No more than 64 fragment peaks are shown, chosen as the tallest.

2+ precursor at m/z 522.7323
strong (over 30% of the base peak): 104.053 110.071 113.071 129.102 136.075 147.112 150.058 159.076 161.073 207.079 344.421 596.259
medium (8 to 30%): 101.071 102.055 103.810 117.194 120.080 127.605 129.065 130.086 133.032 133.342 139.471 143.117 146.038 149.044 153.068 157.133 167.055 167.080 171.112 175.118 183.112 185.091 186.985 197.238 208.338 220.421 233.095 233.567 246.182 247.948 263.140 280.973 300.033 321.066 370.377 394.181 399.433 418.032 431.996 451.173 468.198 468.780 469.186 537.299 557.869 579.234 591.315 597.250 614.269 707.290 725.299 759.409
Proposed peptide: EMAHQQIGM
Match confidence: very high, 99%
Mods: none
Monoisotopic mass: 1043.4528 Da
Precursor error: -2.7 ppm
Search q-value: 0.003
Protein: Translation initiation factor IF-3 (infC, P0A709)
Location: 134-142
Specificity: one end was not made by the enzyme
Order taken from the database: E1-H4
What each peak is: 150.058 -> y(1) | 207.079 -> y(2) | 104.053 -> imm M | 110.071 -> imm H | 579.234 -> b(5)-H2O | 597.250 -> b(5) | 707.290 -> b(6)-H2O | 725.299 -> b(6) | 101.071 -> imm Q | 102.055 -> a(1) | 451.173 -> b(4)-H2O | 469.186 -> b(4) | 394.181 -> internal-HQQ | 233.095 -> a(2) | 468.198 -> internal-MAHQ

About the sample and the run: Sample details: material: cell-free expression reaction (PURE system); time: 16 h at 37 °C; extract: tryptic digest. Protease used: trypsin. Note that the instrument was Q Exactive.